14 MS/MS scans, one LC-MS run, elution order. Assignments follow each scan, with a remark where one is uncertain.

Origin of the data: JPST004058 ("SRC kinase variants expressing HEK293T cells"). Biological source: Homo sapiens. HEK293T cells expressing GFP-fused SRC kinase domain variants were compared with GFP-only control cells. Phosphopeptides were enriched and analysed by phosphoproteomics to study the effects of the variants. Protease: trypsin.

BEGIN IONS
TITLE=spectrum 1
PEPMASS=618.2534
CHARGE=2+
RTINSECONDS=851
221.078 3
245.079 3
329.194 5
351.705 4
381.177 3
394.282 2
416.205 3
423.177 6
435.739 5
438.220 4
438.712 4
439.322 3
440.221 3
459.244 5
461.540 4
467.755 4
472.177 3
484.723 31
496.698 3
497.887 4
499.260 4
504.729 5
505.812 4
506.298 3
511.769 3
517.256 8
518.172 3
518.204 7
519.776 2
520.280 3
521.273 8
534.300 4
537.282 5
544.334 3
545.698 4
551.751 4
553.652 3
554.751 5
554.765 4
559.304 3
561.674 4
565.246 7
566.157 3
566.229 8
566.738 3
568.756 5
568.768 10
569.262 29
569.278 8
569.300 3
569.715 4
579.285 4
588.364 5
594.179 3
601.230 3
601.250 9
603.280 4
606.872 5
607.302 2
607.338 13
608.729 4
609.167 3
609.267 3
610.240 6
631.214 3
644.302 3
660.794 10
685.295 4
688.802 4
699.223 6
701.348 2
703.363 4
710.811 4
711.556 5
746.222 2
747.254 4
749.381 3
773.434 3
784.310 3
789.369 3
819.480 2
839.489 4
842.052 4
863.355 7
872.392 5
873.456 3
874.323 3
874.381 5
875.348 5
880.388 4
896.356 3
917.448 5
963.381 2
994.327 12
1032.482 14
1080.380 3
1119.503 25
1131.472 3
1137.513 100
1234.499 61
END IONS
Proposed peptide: KKT(+79.97)VPS(+79.97)DVDS
Confidence in the match: 0.90
Not ruled out: nothing close
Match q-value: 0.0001; Order not fixed by the main ion series: K1-T3, P5-V8, D9-S10
Peak annotations:
221.078  y2
699.223  y6
438.220  b3
537.282  b4
601.250  y6-H3PO4
545.698  y9-NH3++
703.363  b6-H3PO4
784.310  b6-NH3
917.448  b8-H3PO4
1032.482  b9-H3PO4
569.262  precursor-H3PO4++

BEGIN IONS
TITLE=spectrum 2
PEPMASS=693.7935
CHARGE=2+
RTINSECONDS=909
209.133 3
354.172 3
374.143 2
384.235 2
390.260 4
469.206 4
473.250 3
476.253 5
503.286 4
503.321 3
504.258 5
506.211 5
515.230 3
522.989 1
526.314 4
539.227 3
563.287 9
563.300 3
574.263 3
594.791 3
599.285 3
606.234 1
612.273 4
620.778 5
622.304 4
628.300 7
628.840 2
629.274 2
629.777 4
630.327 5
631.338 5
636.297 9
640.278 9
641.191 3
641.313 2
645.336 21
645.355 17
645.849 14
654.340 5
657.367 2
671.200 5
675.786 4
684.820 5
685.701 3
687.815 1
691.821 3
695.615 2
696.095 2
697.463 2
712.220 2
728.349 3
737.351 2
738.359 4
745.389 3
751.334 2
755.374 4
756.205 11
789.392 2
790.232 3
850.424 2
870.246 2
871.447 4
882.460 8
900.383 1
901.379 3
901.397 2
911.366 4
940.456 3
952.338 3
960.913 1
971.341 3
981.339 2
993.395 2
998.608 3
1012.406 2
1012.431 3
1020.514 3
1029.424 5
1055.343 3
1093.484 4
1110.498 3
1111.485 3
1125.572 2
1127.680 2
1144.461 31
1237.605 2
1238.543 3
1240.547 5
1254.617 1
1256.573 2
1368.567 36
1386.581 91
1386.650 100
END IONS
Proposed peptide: ELDEY(+79.97)MHGGKK
Confidence in the match: 0.90
Not ruled out: nothing close
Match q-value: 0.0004; Order not fixed by the main ion series: Y5-M6, H7-G8, G9-K11
Peak annotations:
526.314  y5
900.383  y7
1029.424  y8
1144.461  y9
629.274  y10++
1055.343  b8
1012.406  y8-NH3
506.211  y8-H2O++
712.220  b5-H2O
1386.581  precursor

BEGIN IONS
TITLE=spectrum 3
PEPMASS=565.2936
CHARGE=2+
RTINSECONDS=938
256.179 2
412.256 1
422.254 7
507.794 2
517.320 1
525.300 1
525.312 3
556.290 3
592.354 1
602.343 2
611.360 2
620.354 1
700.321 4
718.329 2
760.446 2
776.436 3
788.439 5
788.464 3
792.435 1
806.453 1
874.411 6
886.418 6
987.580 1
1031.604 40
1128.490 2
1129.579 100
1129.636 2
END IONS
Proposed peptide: RVPS(+79.97)PTPAPK
Confidence in the match: 0.85
Not ruled out: RVPSPT(+79.97)PAPK 0.05
Order not fixed by the main ion series: R1-V2, P3-T6, P7-A8, P9-K10
Peak annotations, taking the likeliest candidate:
412.256  y4
874.411  y8
256.179  b2
718.329  b6
886.418  b8
592.354  y6-H2O
776.436  y8-H3PO4
422.254  b4-H3PO4
620.354  b6-H3PO4
700.321  b6-H2O
788.439  b8-H3PO4
556.290  precursor-H2O++
1129.579  precursor

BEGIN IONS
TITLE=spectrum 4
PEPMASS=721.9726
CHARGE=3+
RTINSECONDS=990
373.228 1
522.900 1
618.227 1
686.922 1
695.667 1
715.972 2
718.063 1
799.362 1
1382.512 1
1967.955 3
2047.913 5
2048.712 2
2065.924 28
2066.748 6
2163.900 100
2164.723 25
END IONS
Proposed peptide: none found

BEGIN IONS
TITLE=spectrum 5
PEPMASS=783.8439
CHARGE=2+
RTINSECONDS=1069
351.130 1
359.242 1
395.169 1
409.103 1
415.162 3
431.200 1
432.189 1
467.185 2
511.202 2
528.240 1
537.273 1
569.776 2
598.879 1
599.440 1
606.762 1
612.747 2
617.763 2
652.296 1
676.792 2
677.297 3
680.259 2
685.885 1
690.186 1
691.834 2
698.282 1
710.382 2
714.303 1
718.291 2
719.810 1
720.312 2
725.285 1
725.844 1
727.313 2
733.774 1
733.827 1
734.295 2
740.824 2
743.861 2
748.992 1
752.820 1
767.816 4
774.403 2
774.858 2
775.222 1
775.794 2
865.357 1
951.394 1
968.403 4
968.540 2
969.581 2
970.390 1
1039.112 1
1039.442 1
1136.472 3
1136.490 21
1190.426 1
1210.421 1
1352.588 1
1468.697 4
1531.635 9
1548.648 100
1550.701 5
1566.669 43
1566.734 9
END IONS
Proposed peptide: QSTNPADNY(+79.97)HLAR
Confidence in the match: 0.90
Not ruled out: nothing close
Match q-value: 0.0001; Order not fixed by the main ion series: S2-N4, N8-H10, L11-R13
Peak annotations:
359.242  y3
968.403  y7
1039.442  y8
1136.490  y9
719.810  y12++
528.240  b5
714.303  b7
1190.426  b10-H2O
1566.669  precursor
720.312  y12++ isotope

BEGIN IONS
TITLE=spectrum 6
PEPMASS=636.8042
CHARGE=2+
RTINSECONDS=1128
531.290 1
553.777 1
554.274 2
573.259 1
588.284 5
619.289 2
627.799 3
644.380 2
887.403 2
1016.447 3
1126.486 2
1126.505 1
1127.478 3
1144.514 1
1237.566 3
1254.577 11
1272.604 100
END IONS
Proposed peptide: KQEY(+79.97)LEVQR
Confidence in the match: 0.90
Not ruled out: nothing close
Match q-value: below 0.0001; Order not fixed by the main ion series: E6-R9
Peak annotations:
531.290  y4
644.380  y5
887.403  y6
1016.447  y7
1144.514  y8
1126.486  y8-H2O
1127.478  y8-NH3
627.799  precursor-H2O++
1272.604  precursor

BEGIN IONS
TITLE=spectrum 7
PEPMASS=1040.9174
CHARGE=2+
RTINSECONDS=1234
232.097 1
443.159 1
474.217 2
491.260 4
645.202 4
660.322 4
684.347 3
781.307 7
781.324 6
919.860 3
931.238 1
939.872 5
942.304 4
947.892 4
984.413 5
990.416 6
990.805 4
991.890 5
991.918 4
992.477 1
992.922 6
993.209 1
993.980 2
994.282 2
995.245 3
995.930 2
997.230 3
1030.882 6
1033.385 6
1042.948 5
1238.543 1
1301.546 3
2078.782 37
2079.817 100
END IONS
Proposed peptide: DKTESVTSGPMS(+79.97)PEGS(+79.97)PSK
Confidence in the match: 0.20
Not ruled out: DKTESVTSGPMS(+79.97)PEGSPS(+79.97)K 0.15; DKTESVTS(+79.97)GPMSPEGS(+79.97)PSK 0.05; DKTESVTS(+79.97)GPMSPEGSPS(+79.97)K 0.05
Peak annotations, taking the likeliest candidate:
781.307  y7
474.217  b4
660.322  b6
991.918  precursor-H3PO4++

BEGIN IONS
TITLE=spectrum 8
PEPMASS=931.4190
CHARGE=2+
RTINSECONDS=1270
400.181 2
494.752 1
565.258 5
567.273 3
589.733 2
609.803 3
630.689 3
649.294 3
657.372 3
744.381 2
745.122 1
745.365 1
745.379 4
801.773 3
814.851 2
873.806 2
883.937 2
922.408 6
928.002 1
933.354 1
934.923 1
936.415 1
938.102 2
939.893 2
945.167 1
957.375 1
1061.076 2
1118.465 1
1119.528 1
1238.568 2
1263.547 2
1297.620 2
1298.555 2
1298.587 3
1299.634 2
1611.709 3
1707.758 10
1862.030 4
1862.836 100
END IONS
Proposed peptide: GPPPTDPY(+79.97)GRPPPYDR
Confidence in the match: 0.60
Not ruled out: nothing close
Peak annotations:
744.381  y6
649.294  y10++
1707.758  y14
565.258  b6
1118.465  b10
922.408  precursor-H2O++

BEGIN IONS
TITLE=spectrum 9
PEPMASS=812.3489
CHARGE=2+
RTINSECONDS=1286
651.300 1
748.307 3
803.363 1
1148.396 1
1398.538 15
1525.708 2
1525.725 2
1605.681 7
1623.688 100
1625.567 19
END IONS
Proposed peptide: KPHIY(+79.97)Y(+79.97)GSLEEK
Confidence in the match: 0.70
Not ruled out: KPHIY(+79.97)YGS(+79.97)LEEK 0.10; KPHIYY(+79.97)GS(+79.97)LEEK 0.10
Peak annotations, taking the likeliest candidate:
1148.396  y8
1398.538  y10
748.307  y11++
1623.688  precursor

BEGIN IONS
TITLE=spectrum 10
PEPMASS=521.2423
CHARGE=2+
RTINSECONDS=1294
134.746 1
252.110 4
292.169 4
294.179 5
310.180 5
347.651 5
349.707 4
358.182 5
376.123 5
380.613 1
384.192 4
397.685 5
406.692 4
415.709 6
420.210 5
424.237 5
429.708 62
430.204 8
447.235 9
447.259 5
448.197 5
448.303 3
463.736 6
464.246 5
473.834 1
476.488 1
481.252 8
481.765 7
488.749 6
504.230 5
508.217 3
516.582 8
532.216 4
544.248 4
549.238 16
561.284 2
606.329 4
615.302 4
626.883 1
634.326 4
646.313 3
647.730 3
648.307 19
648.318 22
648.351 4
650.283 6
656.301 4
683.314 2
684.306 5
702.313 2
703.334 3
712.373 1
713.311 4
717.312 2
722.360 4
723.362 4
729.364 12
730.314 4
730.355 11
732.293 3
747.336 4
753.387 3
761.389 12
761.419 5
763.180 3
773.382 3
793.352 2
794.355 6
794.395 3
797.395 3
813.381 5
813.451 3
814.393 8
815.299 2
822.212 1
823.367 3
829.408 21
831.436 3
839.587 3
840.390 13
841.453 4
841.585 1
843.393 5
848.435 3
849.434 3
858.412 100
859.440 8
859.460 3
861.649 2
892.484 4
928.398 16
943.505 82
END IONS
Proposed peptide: IS(+79.97)LSNHYK
Confidence in the match: 0.90
Not ruled out: nothing close
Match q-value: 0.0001; Order not fixed by the main ion series: none
Peak annotations:
310.180  y2
447.235  y3
561.284  y4
648.307  y5
761.389  y6
928.398  y7
448.197  b7++
292.169  y2-H2O
430.204  y3-NH3
544.248  y4-NH3
415.709  y7-H3PO4++
634.326  b6-H3PO4
797.395  b7-H3PO4

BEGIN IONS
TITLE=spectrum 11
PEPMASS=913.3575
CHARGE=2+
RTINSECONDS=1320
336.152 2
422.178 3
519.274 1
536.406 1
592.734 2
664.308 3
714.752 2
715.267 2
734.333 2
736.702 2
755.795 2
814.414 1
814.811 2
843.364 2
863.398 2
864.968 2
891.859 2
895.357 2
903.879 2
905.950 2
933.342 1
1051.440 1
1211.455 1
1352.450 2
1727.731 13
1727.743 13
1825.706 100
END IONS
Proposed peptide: T(+79.97)PSLHDSDNDELSC(+57.02)R
Confidence in the match: 0.25
Not ruled out: TPSLHDS(+79.97)DNDELSC(+57.02)R 0.20; TPS(+79.97)LHDSDNDELSC(+57.02)R 0.10
Peak annotations, taking the likeliest candidate:
422.178  y3
664.308  y5
933.342  b8
1825.706  precursor

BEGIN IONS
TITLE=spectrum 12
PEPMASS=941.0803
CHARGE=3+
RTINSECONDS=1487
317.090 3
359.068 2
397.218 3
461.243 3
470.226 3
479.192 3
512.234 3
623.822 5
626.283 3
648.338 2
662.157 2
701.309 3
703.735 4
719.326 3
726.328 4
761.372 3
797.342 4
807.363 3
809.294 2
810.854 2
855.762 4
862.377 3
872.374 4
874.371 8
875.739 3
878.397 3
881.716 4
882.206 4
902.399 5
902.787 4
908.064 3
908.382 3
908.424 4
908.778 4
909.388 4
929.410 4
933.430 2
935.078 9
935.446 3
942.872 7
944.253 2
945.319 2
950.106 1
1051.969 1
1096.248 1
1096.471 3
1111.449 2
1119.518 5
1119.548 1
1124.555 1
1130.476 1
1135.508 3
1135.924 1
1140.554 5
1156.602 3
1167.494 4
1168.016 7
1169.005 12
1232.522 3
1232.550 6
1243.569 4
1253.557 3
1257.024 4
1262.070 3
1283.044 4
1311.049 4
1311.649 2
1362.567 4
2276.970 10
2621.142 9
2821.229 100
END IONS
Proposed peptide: VTGTEGSSSTLVDY(+79.97)TSTSSTGGS(+79.97)PVRK
Confidence in the match: 0.35
Not ruled out: VTGTEGSSS(+79.97)TLVDYTSTSSTGGS(+79.97)PVRK 0.10; VTGTEGSSST(+79.97)LVDYTSTSSTGGS(+79.97)PVRK 0.10; VTGTEGSSSTLVDYT(+79.97)STSSTGGS(+79.97)PVRK 0.05
Peak annotations, taking the likeliest candidate:
1243.569  y12
1051.969  y19++
2276.970  y21
1167.494  y22++
2621.142  y25
1311.049  y25++
874.371  y25+++
719.326  b8
1119.548  b12
623.822  y13-H3PO4++
1130.476  y21-NH3++
1262.070  y25-H3PO4++
470.226  b5-H2O
701.309  b8-H2O
908.424  precursor-H3PO4+++
935.078  precursor-H2O+++
2821.229  precursor

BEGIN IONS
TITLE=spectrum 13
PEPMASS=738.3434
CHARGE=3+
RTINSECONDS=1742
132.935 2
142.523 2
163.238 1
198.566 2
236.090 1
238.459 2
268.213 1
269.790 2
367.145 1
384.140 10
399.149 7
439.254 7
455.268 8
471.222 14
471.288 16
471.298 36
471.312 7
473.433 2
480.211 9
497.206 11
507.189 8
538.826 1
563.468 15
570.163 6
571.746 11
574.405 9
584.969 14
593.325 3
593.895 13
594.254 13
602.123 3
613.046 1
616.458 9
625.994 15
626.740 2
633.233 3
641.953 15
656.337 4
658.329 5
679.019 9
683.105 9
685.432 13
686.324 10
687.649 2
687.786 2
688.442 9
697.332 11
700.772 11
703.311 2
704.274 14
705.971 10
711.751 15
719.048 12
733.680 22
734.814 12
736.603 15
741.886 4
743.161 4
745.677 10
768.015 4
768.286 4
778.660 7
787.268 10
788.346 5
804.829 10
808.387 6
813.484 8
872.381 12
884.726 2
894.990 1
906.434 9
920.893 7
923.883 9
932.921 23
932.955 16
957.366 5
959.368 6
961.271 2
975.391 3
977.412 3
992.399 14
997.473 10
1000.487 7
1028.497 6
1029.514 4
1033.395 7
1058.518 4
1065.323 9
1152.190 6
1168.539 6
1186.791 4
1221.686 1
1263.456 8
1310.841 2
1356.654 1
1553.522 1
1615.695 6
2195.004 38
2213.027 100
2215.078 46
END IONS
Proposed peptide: GYKPPDEGPSEY(+79.97)QTIPLNK
Confidence in the match: 0.75
Not ruled out: GYKPPDEGPS(+79.97)EYQTIPLNK 0.15
Peak annotations, taking the likeliest candidate:
471.288  y4
685.432  y6
813.484  y7
932.921  y16++
658.329  b6
471.222  b9++
700.772  b12++
1168.539  y9-NH3
2213.027  precursor

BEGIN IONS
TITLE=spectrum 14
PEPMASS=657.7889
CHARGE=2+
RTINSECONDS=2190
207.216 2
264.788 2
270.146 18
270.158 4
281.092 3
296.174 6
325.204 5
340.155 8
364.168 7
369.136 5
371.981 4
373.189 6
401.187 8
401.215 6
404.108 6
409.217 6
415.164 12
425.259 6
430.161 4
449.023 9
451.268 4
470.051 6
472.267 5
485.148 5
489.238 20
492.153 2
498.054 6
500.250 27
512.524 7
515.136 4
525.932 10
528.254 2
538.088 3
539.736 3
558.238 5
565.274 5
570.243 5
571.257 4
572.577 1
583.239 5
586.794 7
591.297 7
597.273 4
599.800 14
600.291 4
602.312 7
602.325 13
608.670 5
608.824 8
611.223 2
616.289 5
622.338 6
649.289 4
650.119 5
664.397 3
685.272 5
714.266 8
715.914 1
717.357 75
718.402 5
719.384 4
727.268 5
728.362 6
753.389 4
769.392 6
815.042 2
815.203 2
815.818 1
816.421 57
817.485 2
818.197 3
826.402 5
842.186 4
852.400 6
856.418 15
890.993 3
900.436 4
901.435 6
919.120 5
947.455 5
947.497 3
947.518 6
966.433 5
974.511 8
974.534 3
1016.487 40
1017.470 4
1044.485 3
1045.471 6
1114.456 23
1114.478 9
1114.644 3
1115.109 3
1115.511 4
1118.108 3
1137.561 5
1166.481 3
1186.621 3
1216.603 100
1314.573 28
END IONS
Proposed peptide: SLS(+79.97)MVDLQDAR
Confidence in the match: 0.98
Not ruled out: nothing close
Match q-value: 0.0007; Order not fixed by the main ion series: S1-L2, Q8-R11
Peak annotations:
489.238  y4
602.325  y5
717.357  y6
816.421  y7
947.455  y8
1114.456  y9
1016.487  y9-H3PO4
270.146  b3-H3PO4
401.187  b4-H3PO4
500.250  b5-H3PO4
728.362  b7-H3PO4
856.418  b8-H3PO4
649.289  precursor-NH3++
1314.573  precursor